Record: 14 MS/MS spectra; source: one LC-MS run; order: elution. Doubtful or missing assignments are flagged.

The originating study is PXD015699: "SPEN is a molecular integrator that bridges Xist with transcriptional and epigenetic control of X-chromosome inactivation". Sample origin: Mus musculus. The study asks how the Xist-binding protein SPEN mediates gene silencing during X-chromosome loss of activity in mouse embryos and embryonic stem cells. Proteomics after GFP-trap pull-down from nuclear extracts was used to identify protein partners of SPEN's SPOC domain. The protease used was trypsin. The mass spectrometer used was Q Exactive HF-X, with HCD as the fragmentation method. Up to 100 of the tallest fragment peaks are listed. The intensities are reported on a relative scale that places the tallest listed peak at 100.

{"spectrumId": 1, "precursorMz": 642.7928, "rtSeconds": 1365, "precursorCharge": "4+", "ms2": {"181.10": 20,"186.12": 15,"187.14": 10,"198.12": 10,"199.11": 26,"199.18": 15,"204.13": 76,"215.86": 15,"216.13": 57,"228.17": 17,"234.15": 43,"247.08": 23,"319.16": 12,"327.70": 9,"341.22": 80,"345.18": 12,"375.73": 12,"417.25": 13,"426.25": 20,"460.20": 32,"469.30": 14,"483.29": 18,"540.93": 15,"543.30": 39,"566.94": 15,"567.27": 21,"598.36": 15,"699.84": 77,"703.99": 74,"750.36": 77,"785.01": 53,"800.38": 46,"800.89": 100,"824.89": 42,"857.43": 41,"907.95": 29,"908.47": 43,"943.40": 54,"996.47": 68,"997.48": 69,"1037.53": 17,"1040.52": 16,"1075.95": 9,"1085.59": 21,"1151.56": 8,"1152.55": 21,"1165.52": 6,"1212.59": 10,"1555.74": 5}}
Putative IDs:
* SKEDPDREARPETHLDEDEDGK - probable, 90%
PTMs: none
Monoisotopic mass: 2567.1372 Da
Bond coverage: 6 of 21
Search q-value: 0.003
Protein's organism: Mus musculus
Measured neutral mass: 2567.142 Da
Order taken from the database: S1-K2, P5-H14, L15-E19, G21-K22
Peak identities:
y2-H2O 186.12
b2-H2O 198.12
b2-NH3 199.11
y2 204.13
b2 216.13
y3 319.16
b3 345.18
b4 460.20
y20^3 785.01
b14^2 824.89

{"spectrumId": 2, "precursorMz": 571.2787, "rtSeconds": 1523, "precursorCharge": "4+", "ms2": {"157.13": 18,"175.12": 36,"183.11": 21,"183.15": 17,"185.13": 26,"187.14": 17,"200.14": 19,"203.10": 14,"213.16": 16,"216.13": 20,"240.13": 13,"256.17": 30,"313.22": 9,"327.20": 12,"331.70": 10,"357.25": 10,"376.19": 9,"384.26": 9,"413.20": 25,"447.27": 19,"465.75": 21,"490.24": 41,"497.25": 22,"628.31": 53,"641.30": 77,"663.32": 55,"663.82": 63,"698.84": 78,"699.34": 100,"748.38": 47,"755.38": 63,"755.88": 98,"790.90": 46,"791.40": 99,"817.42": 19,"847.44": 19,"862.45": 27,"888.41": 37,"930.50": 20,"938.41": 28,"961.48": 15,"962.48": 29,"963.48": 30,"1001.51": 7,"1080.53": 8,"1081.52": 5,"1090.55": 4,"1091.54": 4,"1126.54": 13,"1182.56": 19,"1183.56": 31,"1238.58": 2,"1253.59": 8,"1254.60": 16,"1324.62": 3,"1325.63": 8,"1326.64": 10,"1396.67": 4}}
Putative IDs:
* SKPLSDMELNSSSEDSKGSKR - probable, 90%
PTMs: none
Monoisotopic mass: 2281.0856 Da
Bond coverage: 8 of 20
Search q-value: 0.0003
Measured neutral mass: 2281.086 Da
Order taken from the database: S1-K2, P3-E8, N10-S11, S13-D15, S16-K17, G18-K20
Peak identities:
y1 175.12
b2 216.13
y6^2 331.70
y4 447.27
y9^2 497.25
y12^2 641.30
b8 888.41
b18-NH3^2 938.41
b9 1001.51
y10 1080.53

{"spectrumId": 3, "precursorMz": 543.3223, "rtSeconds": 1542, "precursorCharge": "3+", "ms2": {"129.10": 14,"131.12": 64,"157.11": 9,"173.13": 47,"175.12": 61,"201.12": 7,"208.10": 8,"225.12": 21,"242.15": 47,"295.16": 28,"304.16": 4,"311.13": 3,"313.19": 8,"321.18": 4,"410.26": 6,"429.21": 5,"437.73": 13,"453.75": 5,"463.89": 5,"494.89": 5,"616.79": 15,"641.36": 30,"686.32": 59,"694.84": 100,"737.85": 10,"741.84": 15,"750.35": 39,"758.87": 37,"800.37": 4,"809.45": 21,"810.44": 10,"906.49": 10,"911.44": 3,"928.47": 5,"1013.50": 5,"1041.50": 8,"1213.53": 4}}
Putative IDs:
* SIKKPAPPPAPPQATK - probable, 90%
PTMs: none
Monoisotopic mass: 1626.9457 Da
Bond coverage: 4 of 15
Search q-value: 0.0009
Protein's organism: Mus musculus
Measured neutral mass: 1626.945 Da
Order taken from the database: S1-I2, K3-P7, P9-A10, P11-K16
Peak identities:
y1-H2O 129.10
a2 173.13
b2 201.12
y6^2 321.18
b8^2 410.26
y9^2 453.75
y6 641.36
y8 809.45
y9 906.49

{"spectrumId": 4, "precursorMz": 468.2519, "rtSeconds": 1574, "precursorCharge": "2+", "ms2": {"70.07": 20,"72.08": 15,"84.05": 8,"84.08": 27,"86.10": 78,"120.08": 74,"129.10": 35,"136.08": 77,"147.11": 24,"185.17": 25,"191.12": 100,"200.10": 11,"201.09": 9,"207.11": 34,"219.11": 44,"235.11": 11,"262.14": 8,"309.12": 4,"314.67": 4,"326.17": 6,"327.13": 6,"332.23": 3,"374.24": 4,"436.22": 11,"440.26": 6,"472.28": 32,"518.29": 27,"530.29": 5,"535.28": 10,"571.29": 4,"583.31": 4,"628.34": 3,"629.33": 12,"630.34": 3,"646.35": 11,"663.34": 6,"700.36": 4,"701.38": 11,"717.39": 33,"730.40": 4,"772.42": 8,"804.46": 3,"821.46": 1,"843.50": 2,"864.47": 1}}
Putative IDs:
* AFAQGSNLK - secure, 99%
PTMs: none
Monoisotopic mass: 934.4872 Da
Bond coverage: 5 of 8
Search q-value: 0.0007
Protein's organism: Mus musculus
Measured neutral mass: 934.489 Da
Order taken from the database: A1-F2, G5-S6, N7-L8
Peak identities:
Q-NH3 immonium 84.05
K-NH3 immonium 84.08
L/I immonium 86.10
F immonium 120.08
y1-H2O 129.10
y1 147.11
a2 191.12
int AQ 200.10
b2 219.11
y6-H2O^2 314.67
y3 374.24
y5 518.29
y6-H2O 628.34
y6-NH3 629.33
y6 646.35
y7-NH3 700.36
y7 717.39

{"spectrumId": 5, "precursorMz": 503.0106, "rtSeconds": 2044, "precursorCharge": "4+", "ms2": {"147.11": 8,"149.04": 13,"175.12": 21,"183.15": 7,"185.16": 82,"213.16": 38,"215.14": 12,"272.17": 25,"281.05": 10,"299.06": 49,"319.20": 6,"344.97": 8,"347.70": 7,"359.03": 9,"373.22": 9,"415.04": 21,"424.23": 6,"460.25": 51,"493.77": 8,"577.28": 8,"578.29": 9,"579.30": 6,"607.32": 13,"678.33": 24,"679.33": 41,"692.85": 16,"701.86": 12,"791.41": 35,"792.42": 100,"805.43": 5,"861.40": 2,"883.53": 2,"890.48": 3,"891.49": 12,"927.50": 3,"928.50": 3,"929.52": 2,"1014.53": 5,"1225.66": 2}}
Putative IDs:
* DVREFRKPEASSFSTPR - probable, 90%
PTMs: none
Monoisotopic mass: 2008.0126 Da
Bond coverage: 6 of 16
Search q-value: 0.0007
Protein's organism: Mus musculus
Measured neutral mass: 2008.013 Da
Order taken from the database: D1-E9, A10-S12
Peak identities:
y1 175.12
y2 272.17
y3 373.22
y4 460.25
b9^2 579.30
y5 607.32
b12-H2O^2 692.85
b12^2 701.86
Probable second peptide in the scan: LVITEETAK, charge 2, m/z 502.29; its peaks: y1 147.11, b2 213.16, y3 319.20, y5 577.28, y6 678.33, y7 791.41, y8 890.48

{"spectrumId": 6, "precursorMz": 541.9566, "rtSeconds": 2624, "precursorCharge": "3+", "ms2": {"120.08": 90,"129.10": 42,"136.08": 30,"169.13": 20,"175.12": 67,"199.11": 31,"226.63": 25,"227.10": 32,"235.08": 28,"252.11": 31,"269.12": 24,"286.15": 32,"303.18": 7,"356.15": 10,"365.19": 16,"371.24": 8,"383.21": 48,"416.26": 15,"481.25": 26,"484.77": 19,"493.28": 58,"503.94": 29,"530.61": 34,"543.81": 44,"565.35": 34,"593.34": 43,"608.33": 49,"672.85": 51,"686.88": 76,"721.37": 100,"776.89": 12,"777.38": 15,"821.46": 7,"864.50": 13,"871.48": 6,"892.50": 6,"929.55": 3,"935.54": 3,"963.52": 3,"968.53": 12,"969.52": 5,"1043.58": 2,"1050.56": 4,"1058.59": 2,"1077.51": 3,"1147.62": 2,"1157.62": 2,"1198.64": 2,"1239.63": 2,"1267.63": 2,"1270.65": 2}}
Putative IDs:
* NHGTRESLEALLQR - probable, 90%
PTMs: none
Monoisotopic mass: 1622.8489 Da
Bond coverage: 7 of 13
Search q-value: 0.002
Protein's organism: Mus musculus
Measured neutral mass: 1622.848 Da
Order taken from the database: G3-R5, S7-L11
Peak identities:
y1 175.12
b2-NH3 235.08
b2 252.11
y2-NH3 286.15
y2 303.18
y3 416.26
y13^3 503.94
y12^2 686.88
y8 929.55
y9 1058.59
b10-H2O 1077.51
Probable second peptide in the scan: FDSEPSAAALEHPVR, charge 3, m/z 542.60; its peaks: y3 371.24, y7 821.46, y8 892.50, y11 1147.62

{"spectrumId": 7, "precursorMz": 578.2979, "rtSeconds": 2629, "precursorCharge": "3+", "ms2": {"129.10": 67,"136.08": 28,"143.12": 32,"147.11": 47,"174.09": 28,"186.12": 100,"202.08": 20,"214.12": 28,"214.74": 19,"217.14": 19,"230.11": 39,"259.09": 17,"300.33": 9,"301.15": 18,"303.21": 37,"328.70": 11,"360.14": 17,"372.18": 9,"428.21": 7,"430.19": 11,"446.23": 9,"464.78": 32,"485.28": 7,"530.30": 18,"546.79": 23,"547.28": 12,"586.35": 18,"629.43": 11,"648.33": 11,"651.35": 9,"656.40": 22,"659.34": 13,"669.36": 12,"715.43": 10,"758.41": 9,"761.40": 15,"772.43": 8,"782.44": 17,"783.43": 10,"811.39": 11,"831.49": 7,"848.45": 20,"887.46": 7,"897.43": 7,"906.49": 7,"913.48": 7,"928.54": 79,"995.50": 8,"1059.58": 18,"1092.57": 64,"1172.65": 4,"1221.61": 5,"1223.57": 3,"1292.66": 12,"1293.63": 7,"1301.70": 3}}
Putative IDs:
* NSTEEIMPSDKQLIK - secure, 99%
PTMs: none
Monoisotopic mass: 1731.8713 Da
Bond coverage: 8 of 14
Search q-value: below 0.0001
Protein's organism: Mus musculus
Measured neutral mass: 1731.872 Da
Order taken from the database: N1-S2, T3-E4, S9-D10, K11-I14
Peak identities:
y1-H2O 129.10
y1 147.11
a2 174.09
b2 202.08
int TEE 360.14
int EEI 372.18
int PSDK 428.21
y8^2 464.78
y9^2 530.30
y5 629.43
y11^2 651.35
int PSDKQL 669.36
y7 831.49
y8 928.54
y9 1059.58
y10 1172.65
y11 1301.70

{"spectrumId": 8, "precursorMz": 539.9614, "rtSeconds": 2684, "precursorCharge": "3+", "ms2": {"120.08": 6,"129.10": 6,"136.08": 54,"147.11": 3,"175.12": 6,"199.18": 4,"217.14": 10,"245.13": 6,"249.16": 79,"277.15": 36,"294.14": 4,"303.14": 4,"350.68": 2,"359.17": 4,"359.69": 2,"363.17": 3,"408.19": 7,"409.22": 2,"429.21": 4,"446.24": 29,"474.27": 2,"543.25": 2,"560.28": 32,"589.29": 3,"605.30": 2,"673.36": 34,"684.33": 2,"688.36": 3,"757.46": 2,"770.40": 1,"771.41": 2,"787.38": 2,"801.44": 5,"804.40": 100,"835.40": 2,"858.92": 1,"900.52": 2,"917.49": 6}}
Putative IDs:
* HATAHSLVLVDELGR - probable, 90%
PTMs: none
Monoisotopic mass: 1616.8635 Da
Bond coverage: 7 of 14
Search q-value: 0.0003
Protein's organism: Mus musculus
Measured neutral mass: 1616.862 Da
Order taken from the database: H1-S6, E12-G14
Peak identities:
y1 175.12
b6-H2O^2 294.14
b6^2 303.14
b7-H2O^2 350.68
b7^2 359.69
b8^2 409.22
y4 474.27
y5 589.29
y6 688.36
y7 801.44
y8 900.52
Probable second peptide in the scan: YIMLNPSSR, charge 2, m/z 540.78; its peaks: b2 277.15, b3 408.19, y4 446.24, y5 560.28, y6 673.36, y7 804.40, y8 917.49

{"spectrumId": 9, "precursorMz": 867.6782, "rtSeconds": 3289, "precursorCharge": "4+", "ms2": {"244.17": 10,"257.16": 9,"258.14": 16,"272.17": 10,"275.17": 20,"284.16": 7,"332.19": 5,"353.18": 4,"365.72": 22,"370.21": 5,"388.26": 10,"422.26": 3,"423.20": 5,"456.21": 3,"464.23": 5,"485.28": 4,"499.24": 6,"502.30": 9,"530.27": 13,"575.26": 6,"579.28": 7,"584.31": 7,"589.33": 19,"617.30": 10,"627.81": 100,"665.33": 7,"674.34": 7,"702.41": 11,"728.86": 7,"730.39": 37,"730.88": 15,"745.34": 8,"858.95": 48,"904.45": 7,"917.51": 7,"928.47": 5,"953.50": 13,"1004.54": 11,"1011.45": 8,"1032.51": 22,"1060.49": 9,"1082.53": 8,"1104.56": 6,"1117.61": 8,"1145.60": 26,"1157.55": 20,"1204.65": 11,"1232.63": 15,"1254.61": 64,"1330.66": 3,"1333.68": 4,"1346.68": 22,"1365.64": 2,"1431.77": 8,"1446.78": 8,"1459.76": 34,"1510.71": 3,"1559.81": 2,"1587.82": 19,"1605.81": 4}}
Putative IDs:
* STPSTSTTPTATQPTSLGQLAGQPPGQSNQTSNPK - uncertain, 60%
Measured neutral mass: 3466.684 Da
Peak identities:
y2 244.17
a3 258.14
int GQLA 370.21
b5-H2O 456.21
y11^2 579.28
int PTSLGQ 584.31
y12^2 627.81
y6 674.34
b8-H2O 745.34
y10 1060.49
y11 1157.55
y12 1254.61
y13-NH3 1365.64
y15 1510.71
y16-H2O 1605.81

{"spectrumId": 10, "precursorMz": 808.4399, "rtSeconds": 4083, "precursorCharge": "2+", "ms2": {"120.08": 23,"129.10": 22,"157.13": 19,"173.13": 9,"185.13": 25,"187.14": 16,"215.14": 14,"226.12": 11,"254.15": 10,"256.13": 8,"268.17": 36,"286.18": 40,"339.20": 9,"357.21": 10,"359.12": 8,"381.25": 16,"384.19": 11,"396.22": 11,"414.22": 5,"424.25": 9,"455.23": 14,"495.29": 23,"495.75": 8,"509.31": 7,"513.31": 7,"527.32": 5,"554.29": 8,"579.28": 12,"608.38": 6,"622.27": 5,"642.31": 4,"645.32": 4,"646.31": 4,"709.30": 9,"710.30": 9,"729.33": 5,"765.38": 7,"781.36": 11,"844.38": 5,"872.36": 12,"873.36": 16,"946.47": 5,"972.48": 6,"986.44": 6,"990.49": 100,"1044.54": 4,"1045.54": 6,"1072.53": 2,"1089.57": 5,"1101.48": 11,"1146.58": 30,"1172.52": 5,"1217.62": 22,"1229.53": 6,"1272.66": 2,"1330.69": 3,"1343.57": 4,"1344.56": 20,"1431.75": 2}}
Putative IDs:
* AITIAGVPQSVTECVK - secure, 99%
PTMs: none
Monoisotopic mass: 1614.8651 Da
Bond coverage: 8 of 15
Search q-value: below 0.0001
Protein's organism: Mus musculus
Measured neutral mass: 1614.865 Da
Order taken from the database: A1-I2, P8-Q9, S10-V11, T12-K16
Peak identities:
y1-H2O 129.10
a2 157.13
b2 185.13
int IT-CO 187.14
int IT 215.14
int PQ 226.12
int GVP 254.15
b3-H2O 268.17
b3 286.18
b4-H2O 381.25
y9^2 495.75
b6-H2O 509.31
b6 527.32
y5 579.28
b7-H2O 608.38
int PQSVTE 642.31
y7 765.38
y9-H2O 972.48
y9 990.49
y10-NH3 1072.53
y10 1089.57
y11 1146.58
y12 1217.62
y13 1330.69
y14 1431.75

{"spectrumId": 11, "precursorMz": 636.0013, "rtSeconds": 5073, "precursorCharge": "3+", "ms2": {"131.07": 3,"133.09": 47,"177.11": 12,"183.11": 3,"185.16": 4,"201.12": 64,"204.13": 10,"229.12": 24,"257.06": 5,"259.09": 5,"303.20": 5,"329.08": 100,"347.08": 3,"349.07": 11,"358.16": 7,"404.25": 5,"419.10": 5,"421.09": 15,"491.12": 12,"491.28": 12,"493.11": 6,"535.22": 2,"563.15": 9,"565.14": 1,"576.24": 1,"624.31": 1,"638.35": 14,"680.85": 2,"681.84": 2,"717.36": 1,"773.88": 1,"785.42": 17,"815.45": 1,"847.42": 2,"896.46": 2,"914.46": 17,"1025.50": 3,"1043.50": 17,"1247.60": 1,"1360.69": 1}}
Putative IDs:
* IVFWLGDDLRSWEAAK - probable, 90%
PTMs: none
Monoisotopic mass: 1904.9785 Da
Bond coverage: 4 of 15
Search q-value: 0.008
Protein's organism: Mus musculus
Measured neutral mass: 1904.982 Da
Order taken from the database: I1-V2, G6-K16
Peak identities:
a2 185.16
y2-NH3 201.12
y11^2 624.31
y12^2 680.85
y13^2 773.88
y14^2 847.42
y11 1247.60
y12 1360.69
Probable second peptide in the scan: DLEEFFSTVGK, charge 2, m/z 636.31; its peaks: y2 204.13, b2 229.12, y3 303.20, b3 358.16, y4 404.25, y5 491.28, y6 638.35, y7 785.42, y8 914.46, y9 1043.50

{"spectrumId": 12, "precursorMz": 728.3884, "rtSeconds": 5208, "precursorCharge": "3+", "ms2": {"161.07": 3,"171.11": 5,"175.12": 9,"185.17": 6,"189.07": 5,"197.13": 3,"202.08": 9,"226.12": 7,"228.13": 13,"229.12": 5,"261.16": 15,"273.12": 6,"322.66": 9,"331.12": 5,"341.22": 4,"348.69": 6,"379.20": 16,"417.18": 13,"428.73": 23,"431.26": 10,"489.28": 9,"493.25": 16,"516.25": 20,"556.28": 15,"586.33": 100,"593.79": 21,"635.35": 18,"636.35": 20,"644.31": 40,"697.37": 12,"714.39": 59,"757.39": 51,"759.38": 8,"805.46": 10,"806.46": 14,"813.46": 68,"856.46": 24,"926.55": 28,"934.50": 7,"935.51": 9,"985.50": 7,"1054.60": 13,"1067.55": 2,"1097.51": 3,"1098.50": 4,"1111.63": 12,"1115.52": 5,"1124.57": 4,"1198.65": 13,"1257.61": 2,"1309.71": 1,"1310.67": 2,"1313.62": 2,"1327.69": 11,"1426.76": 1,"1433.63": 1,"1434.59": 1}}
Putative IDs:
* LPLDFSNTPSRVENANLPAK - uncertain, 55%
Measured neutral mass: 2182.143 Da
Peak identities:
y8^2 428.73
b5 586.33
y8 856.46
b9 985.50
y10 1111.63
y11 1198.65
b12-H2O 1309.71
b12-NH3 1310.67
b12 1327.69

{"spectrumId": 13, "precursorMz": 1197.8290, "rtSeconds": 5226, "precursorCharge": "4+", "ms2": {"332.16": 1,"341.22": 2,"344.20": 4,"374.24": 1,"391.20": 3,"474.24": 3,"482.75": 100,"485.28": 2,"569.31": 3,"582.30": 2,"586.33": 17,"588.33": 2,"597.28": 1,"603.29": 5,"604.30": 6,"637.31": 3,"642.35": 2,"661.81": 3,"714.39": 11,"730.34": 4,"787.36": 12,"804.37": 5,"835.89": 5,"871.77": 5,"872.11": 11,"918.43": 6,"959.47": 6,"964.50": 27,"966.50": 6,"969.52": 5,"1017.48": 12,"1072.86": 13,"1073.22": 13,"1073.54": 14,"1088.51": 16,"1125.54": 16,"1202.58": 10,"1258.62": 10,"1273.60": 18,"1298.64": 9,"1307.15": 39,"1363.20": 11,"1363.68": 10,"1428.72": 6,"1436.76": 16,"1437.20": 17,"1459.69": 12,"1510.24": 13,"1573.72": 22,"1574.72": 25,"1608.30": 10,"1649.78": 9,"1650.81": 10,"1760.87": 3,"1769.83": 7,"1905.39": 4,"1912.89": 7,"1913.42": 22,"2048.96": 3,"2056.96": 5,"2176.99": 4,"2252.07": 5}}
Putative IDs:
* YINFEHNVAGQWNPVFMQPLPEEEIVIRDDQDPREMYLR - probable, 90%
PTMs: none
Monoisotopic mass: 4787.2901 Da
Bond coverage: 15 of 38
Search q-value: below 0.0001
Protein's organism: Mus musculus
Measured neutral mass: 4787.287 Da
Order taken from the database: Y1-N3, F4-H6, N7-V8, G10-Q11, F16-Q18, L20-D29, Q31-D32, P33-E35, M36-R39
Peak identities:
int PVF 344.20
b3 391.20
y7-NH3^2 474.24
y7^2 482.75
y4 582.30
int PVFMQ 603.29
y9^2 604.30
b11^2 637.31
y10^2 661.81
b12^2 730.34
b13^2 787.36
b6 804.37
b14^2 835.89
y21^3 871.77
y21^3 13C 872.11
y7 964.50
b8 1017.48
b9 1088.51
y20^2 1258.62
b11 1273.60
y21-NH3^2 1298.64
y21^2 1307.15
b12 1459.69
y24^2 1510.24
b13 1573.72
b13 13C 1574.72
y26^2 1608.30
b15 1769.83
b32^2 1912.89

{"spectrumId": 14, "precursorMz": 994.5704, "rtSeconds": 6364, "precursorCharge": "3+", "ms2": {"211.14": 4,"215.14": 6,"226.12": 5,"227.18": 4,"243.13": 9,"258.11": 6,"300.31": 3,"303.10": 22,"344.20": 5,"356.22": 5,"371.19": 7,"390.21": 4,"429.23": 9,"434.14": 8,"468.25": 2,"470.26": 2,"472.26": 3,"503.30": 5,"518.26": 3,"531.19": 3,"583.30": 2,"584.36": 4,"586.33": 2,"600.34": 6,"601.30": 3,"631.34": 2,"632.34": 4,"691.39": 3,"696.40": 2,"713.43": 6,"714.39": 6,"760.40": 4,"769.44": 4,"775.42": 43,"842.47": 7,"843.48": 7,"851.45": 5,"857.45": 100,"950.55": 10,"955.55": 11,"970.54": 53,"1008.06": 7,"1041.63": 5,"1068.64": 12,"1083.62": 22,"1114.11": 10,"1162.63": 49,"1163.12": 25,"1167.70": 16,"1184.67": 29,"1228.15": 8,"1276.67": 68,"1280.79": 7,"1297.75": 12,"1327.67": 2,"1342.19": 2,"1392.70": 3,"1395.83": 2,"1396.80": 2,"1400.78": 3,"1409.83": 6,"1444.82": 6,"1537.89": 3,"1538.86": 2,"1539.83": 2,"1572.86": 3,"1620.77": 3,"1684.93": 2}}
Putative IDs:
* TKEQILELLVLEQFLTILPQEIQSR - secure, 99%
PTMs: none
Monoisotopic mass: 2980.6849 Da
Bond coverage: 18 of 24
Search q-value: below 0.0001
Measured neutral mass: 2980.689 Da
Order taken from the database: T1-I5, Q23-R25
Peak identities:
int LP 211.14
int LT 215.14
int PQ 226.12
int IL 227.18
int LE 243.13
int EQ 258.11
int ILE 356.22
int EQI 371.19
y3 390.21
y7^2 429.23
int LPQE 468.25
int VLEQ 470.26
y4 503.30
b10^2 584.36
b5 600.34
y5 632.34
b6-NH3 696.40
b6 713.43
y12-NH3^2 714.39
y6 760.40
b13^2 769.44
b7 842.47
y7 857.45
b8 955.55
y8 970.54
b9 1068.64
y9 1083.62
b10 1167.70
y10 1184.67
b11 1280.79
y11 1297.75
b12 1409.83
y12 1444.82
b13 1537.89
y13 1572.86
b14 1684.93